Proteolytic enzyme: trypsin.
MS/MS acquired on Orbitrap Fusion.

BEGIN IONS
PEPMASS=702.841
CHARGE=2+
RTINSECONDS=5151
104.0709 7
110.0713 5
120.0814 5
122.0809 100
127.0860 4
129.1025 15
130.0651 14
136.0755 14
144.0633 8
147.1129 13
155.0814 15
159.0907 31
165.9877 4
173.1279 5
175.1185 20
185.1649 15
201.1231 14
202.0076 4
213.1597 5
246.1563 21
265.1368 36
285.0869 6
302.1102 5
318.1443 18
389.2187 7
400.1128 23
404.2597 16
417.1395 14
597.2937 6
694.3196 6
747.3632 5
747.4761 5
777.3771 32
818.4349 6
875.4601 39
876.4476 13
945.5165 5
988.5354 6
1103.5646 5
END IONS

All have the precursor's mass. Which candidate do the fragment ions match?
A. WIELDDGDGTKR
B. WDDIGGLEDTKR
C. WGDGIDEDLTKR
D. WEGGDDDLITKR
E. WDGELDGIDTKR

Candidate B. Ion matches (b and y): 2 for A, 8 for B, 3 for C, 2 for D and 4 for E.

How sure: high
Marked peaks:
159.0907 → Imm-W
175.1185 → y1
302.1102 → b2
404.2597 → y3
417.1395 → b3
694.3196 → precursor-NH3 2+
818.4349 → y7
875.4601 → y8
988.5354 → y9
1103.5646 → y10